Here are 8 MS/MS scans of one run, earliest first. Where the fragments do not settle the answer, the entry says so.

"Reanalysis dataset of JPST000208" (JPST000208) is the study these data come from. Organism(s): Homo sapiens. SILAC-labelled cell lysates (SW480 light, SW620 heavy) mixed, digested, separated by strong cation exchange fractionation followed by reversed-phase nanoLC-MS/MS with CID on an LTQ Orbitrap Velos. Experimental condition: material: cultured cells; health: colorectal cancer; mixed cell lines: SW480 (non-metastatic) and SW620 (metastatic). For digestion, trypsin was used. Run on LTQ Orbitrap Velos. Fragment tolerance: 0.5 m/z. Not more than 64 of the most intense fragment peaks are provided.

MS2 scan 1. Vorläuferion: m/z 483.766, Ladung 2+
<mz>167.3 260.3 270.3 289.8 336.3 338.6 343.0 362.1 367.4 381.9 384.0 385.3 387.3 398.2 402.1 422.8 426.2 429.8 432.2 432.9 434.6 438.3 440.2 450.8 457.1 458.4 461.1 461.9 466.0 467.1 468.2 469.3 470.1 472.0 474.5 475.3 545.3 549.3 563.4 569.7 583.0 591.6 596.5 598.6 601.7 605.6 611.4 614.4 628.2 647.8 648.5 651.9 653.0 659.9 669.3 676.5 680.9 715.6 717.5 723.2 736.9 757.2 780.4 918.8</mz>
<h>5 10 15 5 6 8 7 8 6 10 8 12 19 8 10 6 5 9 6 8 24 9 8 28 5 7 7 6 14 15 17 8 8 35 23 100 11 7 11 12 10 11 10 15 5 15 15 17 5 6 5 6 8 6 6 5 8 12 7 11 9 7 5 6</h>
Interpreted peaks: no ion series assigned
Plausible peptides: no confident match

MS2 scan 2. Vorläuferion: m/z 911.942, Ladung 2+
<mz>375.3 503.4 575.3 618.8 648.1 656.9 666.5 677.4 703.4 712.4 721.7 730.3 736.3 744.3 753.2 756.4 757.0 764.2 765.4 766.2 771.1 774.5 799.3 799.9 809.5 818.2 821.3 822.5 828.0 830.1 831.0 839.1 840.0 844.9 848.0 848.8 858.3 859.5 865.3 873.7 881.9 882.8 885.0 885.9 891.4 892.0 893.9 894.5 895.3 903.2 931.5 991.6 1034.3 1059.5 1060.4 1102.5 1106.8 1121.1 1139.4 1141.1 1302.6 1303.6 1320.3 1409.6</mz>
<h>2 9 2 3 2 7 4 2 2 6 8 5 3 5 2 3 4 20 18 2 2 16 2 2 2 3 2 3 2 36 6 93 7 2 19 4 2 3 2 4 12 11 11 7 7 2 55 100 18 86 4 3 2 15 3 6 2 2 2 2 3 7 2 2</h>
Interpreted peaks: 503.4 is y4; 703.4 is y6; 1059.5 is y9; 730.3 is y12++; 764.2 is b6; 991.6 is b8; 774.5 is b13++; 839.1 is b14++; 1102.5 is b9-H2O; 1302.6 is b11-H2O; 1303.6 is b11-NH3; 736.3 is a6; 830.1 is y14++ or b14-H2O++; 903.2 is prec-H2O++; 1060.4 is y9 iso1
Plausible peptides:
1. YAEERDRAEAEAREK	95%

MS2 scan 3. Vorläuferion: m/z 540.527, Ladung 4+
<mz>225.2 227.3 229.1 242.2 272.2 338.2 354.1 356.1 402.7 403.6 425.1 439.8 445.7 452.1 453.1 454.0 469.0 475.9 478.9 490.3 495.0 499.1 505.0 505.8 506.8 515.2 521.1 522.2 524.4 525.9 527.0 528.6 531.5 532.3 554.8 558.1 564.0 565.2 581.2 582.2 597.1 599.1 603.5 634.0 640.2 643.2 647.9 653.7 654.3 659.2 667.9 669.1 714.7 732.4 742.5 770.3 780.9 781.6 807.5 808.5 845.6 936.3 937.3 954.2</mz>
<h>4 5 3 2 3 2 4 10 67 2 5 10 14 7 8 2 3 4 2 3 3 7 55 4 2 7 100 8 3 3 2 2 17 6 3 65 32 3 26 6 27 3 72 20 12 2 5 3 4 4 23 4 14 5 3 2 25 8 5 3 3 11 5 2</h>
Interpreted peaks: no ion series assigned
Plausible peptides: no peptide assigned

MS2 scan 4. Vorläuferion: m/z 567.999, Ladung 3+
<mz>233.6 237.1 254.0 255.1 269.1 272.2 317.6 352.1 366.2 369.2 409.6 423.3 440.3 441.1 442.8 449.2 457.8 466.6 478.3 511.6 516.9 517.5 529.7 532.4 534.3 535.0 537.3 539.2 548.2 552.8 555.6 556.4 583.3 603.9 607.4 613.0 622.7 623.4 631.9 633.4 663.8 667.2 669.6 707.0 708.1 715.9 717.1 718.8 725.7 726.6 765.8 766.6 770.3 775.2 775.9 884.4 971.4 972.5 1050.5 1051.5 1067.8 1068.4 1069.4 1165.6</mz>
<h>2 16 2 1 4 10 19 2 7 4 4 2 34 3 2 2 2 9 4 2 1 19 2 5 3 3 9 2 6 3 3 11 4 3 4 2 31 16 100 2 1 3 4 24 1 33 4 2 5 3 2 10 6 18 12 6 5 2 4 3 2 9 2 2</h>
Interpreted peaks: 272.2 is y2; 369.2 is y3; 534.3 is y9++; 529.7 is b9++; 715.9 is b13++; 707.0 is b13-H2O++
Plausible peptides:
1. SPPKKPPK[Acetyl]RTSSPPR	25%
2. [Acetyl]-SPPKKPPKRTSSPPR	5%
Localization is not certain.

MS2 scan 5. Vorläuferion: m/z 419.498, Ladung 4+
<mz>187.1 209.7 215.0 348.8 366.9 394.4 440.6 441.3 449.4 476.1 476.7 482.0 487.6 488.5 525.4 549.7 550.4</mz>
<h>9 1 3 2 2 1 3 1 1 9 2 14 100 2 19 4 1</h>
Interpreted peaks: no ion series assigned
Plausible peptides: no reliable match

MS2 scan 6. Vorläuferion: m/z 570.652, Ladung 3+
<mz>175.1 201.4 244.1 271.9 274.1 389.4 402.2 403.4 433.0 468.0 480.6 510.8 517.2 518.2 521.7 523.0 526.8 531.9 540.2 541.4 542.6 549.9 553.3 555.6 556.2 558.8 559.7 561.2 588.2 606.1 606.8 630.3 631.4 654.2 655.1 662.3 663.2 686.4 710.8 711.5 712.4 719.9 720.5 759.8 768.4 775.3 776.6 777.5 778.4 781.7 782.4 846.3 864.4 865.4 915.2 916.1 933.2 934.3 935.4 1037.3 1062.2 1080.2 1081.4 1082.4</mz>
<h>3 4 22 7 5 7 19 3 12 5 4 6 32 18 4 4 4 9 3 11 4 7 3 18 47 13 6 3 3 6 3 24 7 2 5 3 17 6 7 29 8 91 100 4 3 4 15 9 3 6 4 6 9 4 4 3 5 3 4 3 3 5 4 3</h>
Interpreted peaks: no ion series assigned
Plausible peptides: unknown

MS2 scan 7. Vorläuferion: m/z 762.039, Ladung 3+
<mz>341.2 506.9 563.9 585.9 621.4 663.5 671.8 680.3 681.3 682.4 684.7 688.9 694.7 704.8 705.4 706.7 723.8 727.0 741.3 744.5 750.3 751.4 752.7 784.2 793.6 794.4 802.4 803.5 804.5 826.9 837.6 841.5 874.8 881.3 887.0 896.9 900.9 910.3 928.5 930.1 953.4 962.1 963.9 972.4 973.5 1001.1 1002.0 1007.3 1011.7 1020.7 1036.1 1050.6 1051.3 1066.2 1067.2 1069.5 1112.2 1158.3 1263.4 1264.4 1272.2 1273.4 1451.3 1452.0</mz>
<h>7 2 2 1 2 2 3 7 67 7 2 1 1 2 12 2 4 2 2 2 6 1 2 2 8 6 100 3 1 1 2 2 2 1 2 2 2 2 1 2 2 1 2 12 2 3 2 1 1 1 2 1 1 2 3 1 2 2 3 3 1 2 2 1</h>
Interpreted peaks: no ion series assigned
Plausible peptides: no confident match

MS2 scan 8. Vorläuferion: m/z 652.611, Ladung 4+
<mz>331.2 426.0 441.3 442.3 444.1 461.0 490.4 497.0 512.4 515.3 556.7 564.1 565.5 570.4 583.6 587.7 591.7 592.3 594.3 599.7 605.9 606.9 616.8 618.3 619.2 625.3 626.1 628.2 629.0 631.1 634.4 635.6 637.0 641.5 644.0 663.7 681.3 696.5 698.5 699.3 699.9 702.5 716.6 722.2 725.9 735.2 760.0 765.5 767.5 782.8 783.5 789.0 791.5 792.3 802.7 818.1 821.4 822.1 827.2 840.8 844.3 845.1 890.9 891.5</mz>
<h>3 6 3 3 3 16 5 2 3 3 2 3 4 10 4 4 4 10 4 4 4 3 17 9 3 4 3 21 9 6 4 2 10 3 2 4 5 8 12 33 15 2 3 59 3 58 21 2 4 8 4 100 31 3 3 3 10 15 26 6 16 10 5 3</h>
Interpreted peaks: no ion series assigned
Plausible peptides: no reliable match